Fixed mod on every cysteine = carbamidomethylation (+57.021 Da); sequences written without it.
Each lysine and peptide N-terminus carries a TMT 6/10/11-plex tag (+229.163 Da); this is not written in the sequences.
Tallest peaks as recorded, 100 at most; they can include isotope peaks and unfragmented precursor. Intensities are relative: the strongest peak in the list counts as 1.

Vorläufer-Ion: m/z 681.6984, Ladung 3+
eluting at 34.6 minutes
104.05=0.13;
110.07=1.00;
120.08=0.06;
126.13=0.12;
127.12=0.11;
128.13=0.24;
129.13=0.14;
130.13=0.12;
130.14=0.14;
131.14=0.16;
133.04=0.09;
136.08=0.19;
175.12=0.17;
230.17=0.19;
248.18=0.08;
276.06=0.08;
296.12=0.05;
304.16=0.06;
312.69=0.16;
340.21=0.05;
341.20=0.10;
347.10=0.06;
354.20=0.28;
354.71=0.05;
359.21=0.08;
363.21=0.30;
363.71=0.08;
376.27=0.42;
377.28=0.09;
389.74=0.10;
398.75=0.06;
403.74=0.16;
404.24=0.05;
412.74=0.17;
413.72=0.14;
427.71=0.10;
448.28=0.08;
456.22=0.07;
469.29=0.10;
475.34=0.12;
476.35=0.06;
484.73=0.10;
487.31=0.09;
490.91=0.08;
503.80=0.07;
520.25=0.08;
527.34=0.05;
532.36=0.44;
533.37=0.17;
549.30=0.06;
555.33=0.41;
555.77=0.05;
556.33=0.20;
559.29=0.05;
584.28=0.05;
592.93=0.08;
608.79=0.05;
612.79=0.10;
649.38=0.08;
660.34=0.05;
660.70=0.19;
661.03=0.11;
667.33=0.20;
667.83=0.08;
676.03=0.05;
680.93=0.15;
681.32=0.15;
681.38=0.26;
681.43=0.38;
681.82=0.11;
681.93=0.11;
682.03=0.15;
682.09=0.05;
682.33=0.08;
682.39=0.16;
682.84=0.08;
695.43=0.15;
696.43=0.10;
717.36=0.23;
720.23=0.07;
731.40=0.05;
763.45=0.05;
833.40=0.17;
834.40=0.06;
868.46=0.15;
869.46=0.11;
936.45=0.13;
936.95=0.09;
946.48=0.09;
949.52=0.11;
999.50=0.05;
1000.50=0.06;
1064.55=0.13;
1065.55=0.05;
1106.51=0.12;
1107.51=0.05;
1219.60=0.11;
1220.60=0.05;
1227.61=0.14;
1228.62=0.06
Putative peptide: SGLHTVLCIGETLEER
Conf.: very high, 99%
Calculated mass: 2042.0669 Da
Precursor error: +3.1 ppm
Matched intensity: 36%
Backbone bonds with an ion: 9 of 15
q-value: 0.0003
Taxon: Oceanidesulfovibrio marinus
Order taken from the database: S1-L3, G10-E14
Fragment ions: 110.07 (imm. H), 126.13 (reporter ion), 127.12 (reporter ion), 128.13 (reporter ion), 129.13 (reporter ion), 130.13 (reporter ion), 130.14 (reporter ion), 131.14 (reporter ion), 133.04 (imm. C(cam)), 175.12 (y1), 230.17 (intact tag), 304.16 (y2), 312.69 (b4++), 354.20 (b5-H2O++), 354.71 (b5-H2O++ M+1), 363.21 (b5++), 363.71 (b5++ M+1), 403.74 (b6-H2O++), 404.24 (b6-H2O++ M+1), 412.74 (b6++), 469.29 (b7++), 487.31 (b3), 549.30 (b8++), 833.40 (y7), 834.40 (y7 M+1), 946.48 (y8), 1106.51 (y9), 1107.51 (y9 M+1), 1219.60 (y10), 1220.60 (y10 M+1)
Likely interfering peptide: EPVPSEMCDAYGVK (3+), giving 376.27 (y1), 475.34 (y2), 532.36 (y3), 555.33 (b3), 695.43 (y4), 868.46 (b6), 999.50 (b7)

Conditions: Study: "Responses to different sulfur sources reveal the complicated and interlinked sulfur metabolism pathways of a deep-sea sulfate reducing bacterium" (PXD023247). Sample species: Oceanidesulfovibrio marinus. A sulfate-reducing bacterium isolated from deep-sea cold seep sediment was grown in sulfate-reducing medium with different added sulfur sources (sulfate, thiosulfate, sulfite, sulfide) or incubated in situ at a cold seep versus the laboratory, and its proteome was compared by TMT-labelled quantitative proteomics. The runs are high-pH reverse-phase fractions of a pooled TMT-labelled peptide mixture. Recorded for this sample: run type: fraction series; strain: CS1; material: cells. Peptides were generated by digestion with trypsin. Fragmentation was carried out by HCD, with Q Exactive Plus as the instrument.